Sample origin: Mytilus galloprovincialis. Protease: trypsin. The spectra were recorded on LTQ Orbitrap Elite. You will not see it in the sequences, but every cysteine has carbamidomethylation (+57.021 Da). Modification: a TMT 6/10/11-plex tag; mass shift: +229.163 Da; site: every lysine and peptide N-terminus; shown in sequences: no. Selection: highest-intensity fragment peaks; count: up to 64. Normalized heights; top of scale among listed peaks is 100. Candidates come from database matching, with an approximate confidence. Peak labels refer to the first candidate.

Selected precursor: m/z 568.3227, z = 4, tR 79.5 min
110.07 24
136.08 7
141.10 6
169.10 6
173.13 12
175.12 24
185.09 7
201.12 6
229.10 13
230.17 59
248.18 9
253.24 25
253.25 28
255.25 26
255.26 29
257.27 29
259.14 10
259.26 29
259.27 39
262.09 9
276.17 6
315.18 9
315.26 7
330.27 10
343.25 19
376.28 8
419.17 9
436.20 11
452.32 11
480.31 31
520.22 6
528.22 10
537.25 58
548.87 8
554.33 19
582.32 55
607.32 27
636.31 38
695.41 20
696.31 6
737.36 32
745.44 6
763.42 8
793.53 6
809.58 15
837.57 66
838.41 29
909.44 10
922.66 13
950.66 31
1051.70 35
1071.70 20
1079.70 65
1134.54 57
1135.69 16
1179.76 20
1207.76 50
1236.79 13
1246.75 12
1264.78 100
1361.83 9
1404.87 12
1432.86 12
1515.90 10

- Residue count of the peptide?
  Residues: 16.

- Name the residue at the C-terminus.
  That is arginine (R).

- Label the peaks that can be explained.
  175.12 y1; 276.17 y2; 436.20 y3; 537.25 y4; 636.31 y5; 737.36 y6; 838.41 y7; 909.44 y8; 343.25 b1; 480.31 b2; 837.57 b3; 950.66 b4; 1079.70 b5; 1207.76 b6; 1264.78 b7; 1361.83 b8; 1432.86 b9; 259.14 y2-NH3; 419.17 y3-NH3; 520.22 y4-NH3; 1515.90 b10-H2O; 315.26 a1; 452.32 a2; 809.58 a3; 922.66 a4; 1051.70 a5; 1179.76 a6; 1236.79 a7; 1404.87 a9; 141.10 int(PA-CO); 169.10 int(PA); 173.13 int(TV-CO); 201.12 int(TV); 262.09 int(TC); 110.07 imm. H; 230.17 cleaved tag

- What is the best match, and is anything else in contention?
  1) LHKLEQGPATTVTCTR [90%]

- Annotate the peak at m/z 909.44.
  Peak at m/z 909.44, assigned y8: the last 8 residues (ATTVTCTR), charge 1+.